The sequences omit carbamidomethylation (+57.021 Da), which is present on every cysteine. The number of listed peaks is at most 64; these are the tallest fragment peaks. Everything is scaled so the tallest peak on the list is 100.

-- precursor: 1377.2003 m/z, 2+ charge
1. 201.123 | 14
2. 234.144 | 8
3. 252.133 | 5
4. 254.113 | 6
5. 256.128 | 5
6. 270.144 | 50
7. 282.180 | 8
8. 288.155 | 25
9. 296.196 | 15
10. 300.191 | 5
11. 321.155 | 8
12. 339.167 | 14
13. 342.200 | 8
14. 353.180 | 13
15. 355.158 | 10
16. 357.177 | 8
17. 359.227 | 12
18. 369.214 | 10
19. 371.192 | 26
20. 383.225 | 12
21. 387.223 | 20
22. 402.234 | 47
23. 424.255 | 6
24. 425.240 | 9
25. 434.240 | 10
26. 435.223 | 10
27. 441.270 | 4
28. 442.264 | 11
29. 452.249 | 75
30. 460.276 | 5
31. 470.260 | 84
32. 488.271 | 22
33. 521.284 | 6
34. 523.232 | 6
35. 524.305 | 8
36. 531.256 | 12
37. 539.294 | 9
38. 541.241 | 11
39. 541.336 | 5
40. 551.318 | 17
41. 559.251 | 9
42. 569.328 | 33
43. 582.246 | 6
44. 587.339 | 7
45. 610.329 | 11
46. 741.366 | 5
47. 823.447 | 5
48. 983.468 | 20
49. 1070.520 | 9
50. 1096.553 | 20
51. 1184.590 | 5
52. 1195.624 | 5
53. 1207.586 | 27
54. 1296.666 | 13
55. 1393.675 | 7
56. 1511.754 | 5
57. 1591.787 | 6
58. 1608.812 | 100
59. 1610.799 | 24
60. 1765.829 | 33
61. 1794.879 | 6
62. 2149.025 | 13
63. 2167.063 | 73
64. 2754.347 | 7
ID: SSLVTVPSSTWPSQTVICNVAHPASK
Chance of being right: 98%
Close rivals: n/a
Elemental formula: C120H193N33O39S
Precursor error: +0.2 ppm
Share of listed intensity explained: 64%
Bonds covered: 16 of 25
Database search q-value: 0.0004
Measured neutral mass: 2752.386 Da
Specificity: one end was not made by the enzyme
Residues whose order the peaks leave open: S1-L3, P7-T10, S13-Q14, N19-V20, P23-A24, S25-K26
Peaks accounted for: 201.12 SL internal, 234.14 y2, 256.13 PAS internal, 270.14 b3-H2O, 282.18 SLV-H2O internal, 288.16 b3, 300.19 SLV internal, 359.23 a4, 369.21 b4-H2O, 371.19 VPSS internal, 387.22 b4, 402.23 y4, 442.26 QTVI internal, 460.28 a5, 470.26 b5-H2O, 488.27 b5, 521.28 y5-H2O, 539.29 y5, 559.25 PSSTW internal, 569.33 b6-H2O, 587.34 b6, 610.33 y6, 823.45 y8, 983.47 y9, 1096.55 y10, 1195.62 y11, 1296.67 y12, 1511.75 y14, 1591.79 y15-NH3, 1608.81 y15, 1794.88 y16, 2149.03 y20-H2O, 2167.06 y20

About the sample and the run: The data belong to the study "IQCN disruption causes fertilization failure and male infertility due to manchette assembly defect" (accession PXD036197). The biological source of the sample is Mus musculus. Sample conditions: strain: C57BL/6J; material: testis; time: 8 weeks of age; extract: calmodulin immunoprecipitation eluate. The proteins had been digested by trypsin. Data acquired on Q Exactive HF. Charge deconvolution was applied to those fragments whose charge was readable.